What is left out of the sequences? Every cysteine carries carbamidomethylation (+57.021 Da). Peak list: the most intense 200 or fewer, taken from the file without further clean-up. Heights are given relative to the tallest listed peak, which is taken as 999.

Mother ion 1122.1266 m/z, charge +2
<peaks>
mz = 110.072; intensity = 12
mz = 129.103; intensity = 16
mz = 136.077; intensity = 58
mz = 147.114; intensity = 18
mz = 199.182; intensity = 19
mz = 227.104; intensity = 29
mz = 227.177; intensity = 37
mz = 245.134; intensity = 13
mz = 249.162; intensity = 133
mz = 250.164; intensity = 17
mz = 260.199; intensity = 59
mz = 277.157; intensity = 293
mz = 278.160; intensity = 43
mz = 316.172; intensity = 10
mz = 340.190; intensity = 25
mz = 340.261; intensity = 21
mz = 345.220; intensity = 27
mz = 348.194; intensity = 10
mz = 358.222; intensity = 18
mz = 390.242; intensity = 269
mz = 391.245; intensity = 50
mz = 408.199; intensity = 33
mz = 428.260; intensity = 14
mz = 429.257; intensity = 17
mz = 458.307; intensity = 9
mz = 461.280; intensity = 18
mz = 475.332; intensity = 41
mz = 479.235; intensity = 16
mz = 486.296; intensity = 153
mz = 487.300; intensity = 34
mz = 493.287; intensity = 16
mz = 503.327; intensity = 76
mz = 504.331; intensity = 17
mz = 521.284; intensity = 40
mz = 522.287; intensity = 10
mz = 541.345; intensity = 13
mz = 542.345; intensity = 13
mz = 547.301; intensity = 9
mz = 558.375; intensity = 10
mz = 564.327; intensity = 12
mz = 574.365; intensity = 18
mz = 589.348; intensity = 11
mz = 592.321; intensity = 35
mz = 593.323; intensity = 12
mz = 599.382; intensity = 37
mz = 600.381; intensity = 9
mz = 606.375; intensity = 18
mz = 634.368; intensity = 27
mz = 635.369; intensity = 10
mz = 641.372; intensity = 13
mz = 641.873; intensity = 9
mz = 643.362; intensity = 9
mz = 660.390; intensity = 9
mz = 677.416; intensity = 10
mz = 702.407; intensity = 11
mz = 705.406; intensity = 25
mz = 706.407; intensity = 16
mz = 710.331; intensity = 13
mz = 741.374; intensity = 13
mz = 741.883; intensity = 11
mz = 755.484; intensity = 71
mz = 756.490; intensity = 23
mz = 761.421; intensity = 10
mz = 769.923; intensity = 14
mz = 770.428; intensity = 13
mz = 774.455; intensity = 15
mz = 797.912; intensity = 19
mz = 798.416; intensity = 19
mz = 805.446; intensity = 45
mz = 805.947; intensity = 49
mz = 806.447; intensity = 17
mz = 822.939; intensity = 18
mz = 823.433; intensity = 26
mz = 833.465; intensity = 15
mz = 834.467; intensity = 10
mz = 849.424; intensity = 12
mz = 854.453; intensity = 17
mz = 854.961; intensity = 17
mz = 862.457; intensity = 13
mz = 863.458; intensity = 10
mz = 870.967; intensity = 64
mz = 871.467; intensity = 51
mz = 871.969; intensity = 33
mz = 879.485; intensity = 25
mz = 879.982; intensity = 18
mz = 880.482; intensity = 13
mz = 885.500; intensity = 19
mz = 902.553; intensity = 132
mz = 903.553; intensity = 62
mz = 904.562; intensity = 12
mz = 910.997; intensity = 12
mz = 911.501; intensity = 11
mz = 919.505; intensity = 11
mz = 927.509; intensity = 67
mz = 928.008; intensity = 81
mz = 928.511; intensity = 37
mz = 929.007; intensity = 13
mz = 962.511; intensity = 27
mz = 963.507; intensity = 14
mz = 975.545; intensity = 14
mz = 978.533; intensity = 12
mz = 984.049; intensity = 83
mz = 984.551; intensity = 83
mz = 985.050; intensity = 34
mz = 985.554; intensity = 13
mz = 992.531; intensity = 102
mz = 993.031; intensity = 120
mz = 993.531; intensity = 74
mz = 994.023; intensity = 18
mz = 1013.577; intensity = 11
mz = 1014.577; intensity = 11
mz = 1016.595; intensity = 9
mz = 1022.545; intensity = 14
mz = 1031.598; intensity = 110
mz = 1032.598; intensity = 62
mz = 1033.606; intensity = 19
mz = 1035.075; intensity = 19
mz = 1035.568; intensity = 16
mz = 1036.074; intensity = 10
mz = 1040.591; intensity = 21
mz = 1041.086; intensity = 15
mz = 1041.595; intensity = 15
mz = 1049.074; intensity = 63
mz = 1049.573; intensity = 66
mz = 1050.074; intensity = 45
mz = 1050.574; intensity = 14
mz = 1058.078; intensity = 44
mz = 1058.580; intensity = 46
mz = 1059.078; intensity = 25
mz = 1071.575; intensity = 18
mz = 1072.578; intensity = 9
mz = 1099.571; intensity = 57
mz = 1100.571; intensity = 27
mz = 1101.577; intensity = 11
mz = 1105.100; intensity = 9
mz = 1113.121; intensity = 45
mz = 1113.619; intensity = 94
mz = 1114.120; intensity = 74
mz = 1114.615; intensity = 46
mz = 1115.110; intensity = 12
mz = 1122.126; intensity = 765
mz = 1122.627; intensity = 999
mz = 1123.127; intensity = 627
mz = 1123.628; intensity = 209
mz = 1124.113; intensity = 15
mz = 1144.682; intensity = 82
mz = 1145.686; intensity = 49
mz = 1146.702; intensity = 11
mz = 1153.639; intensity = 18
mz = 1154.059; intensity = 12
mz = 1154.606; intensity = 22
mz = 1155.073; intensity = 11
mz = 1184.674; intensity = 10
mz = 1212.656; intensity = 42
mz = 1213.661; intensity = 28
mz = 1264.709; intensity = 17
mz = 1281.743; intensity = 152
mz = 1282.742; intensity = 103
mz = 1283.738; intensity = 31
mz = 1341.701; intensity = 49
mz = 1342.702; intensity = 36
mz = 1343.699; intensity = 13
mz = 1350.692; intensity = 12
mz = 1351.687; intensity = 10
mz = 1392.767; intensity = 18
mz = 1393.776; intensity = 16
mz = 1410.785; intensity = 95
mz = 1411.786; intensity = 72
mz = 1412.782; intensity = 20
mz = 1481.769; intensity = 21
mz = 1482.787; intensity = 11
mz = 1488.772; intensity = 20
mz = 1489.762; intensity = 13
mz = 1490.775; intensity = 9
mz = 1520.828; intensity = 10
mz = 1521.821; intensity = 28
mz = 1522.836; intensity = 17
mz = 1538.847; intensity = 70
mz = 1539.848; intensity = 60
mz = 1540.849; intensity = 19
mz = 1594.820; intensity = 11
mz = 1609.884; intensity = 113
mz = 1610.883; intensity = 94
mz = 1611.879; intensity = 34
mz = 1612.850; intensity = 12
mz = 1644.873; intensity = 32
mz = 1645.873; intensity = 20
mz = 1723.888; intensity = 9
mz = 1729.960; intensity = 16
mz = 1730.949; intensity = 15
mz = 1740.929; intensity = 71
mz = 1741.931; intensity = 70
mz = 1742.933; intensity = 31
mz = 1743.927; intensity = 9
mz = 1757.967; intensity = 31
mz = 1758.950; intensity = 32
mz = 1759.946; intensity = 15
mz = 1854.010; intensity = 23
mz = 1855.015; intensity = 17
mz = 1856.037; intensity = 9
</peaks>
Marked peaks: {"147.114": "y1+ +K", "260.199": "y2+ +I", "486.296": "y4+ +PE", "599.382": "y5+ +L", "755.484": "y6+ +R", "902.553": "y7+ +F", "1031.598": "y8+ +E", "1144.682": "y9+ +L", "1281.743": "y10+ +H", "641.372": "y10++", "1410.785": "y11+ +E", "1538.847": "y12+ +Q", "769.923": "y12++", "1609.884": "y13+ +A", "805.446": "y13++", "1740.929": "y14+ +M", "870.967": "y14++", "1854.010": "y15+ +L", "927.509": "y15++", "984.049": "y16++ +L", "1040.591": "y17++ +L", "277.157": "b2+ +YL", "390.242": "b3+ +L", "503.327": "b4+ +L", "634.368": "b5+ +M", "705.406": "b6+ +A", "833.465": "b7+ +Q", "962.511": "b8+ +E", "1099.571": "b9+ +H", "1212.656": "b10+ +L", "1341.701": "b11+ +E", "1488.772": "b12+ +F", "1644.873": "b13+ +R", "822.939": "b13++", "1757.967": "b14+ +L", "879.485": "b14++", "992.531": "b16++ +PE", "1049.074": "b17++ +I", "129.103": "y1-H2O+", "1014.577": "y8-NH3+", "564.327": "y9-NH3++", "1264.709": "y10-NH3+", "1392.767": "y11-H2O+", "1520.828": "y12-H2O+", "1521.821": "y12-NH3+", "1723.888": "y14-NH3+", "862.457": "y14-NH3++", "975.545": "y16-NH3++", "249.162": "a2+", "475.332": "a4+", "606.375": "a5+", "677.416": "a6+", "1071.575": "a9+", "1729.960": "a14+", "1113.121": "precursor-H2O++", "1113.619": "precursor-NH3++", "1122.126": "precursor++", "199.182": "internal-LL-CO", "227.104": "internal-PE", "227.177": "internal-LL", "245.134": "internal-LM", "316.172": "internal-LMA", "340.190": "internal-LPE", "340.261": "internal-LLL", "429.257": "internal-LLMA", "110.072": "immonium H", "136.077": "immonium Y", "250.164": "a2+ iso1", "278.160": "b2+ iso1", "391.245": "b3+ iso1", "487.300": "y4+ iso1", "504.331": "b4+ iso1", "600.381": "y5+ iso1", "635.369": "b5+ iso1", "641.873": "y10++ iso1", "706.407": "b6+ iso1", "756.490": "y6+ iso1", "770.428": "y12++ iso1", "805.947": "y13++ iso1", "806.447": "y13++ iso2", "834.467": "b7+ iso1", "871.467": "y14++ iso1", "871.969": "y14++ iso2", "879.982": "b14++ iso1", "880.482": "b14++ iso2", "903.553": "y7+ iso1", "904.562": "y7+ iso2", "928.008": "y15++ iso1", "928.511": "y15++ iso2", "929.007": "y15++ iso3", "963.507": "b8+ iso1", "984.551": "y16++ iso1", "985.050": "y16++ iso2", "985.554": "y16++ iso3", "993.031": "b16++ iso1", "993.531": "b16++ iso2", "1032.598": "y8+ iso1", "1033.606": "y8+ iso2", "1041.086": "y17++ iso1", "1041.595": "y17++ iso2", "1049.573": "b17++ iso1", "1050.074": "b17++ iso2", "1050.574": "b17++ iso3", "1072.578": "a9+ iso1", "1100.571": "b9+ iso1", "1101.577": "b9+ iso2", "1114.120": "precursor-NH3++ iso1", "1114.615": "precursor-NH3++ iso2", "1115.110": "precursor-NH3++ iso3", "1122.627": "precursor++ iso1", "1123.127": "precursor++ iso2", "1123.628": "precursor++ iso3", "1145.686": "y9+ iso1", "1213.661": "b10+ iso1", "1282.742": "y10+ iso1", "1283.738": "y10+ iso2", "1342.702": "b11+ iso1", "1343.699": "b11+ iso2", "1393.776": "y11-H2O+ iso1", "1411.786": "y11+ iso1", "1412.782": "y11+ iso2", "1522.836": "y12-NH3+ iso1", "1539.848": "y12+ iso1", "1540.849": "y12+ iso2", "1610.883": "y13+ iso1", "1611.879": "y13+ iso2", "1645.873": "b13+ iso1", "1730.949": "a14+ iso1", "1741.931": "y14+ iso1", "1742.933": "y14+ iso2", "1743.927": "y14+ iso3", "1855.015": "y15+ iso1"}
Suggested sequence: YLLLMAQEHLEFRLPEIK
ID confidence: firm
PTMs: none | Mass error: +9.0 ppm | Explained intensity: 88% | Backbone bonds with an ion: 16 of 17 | Protein match: tRNA (guanine(10)-N(2))-methyltransferase TRMT11 (TRMT11, Q7Z4G4) | Neutral mass: 2242.239 Da | Stretches of unproven order: P15-E16

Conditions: The sample was taken from Homo sapiens. Digestion protease: trypsin. These are HCD spectra.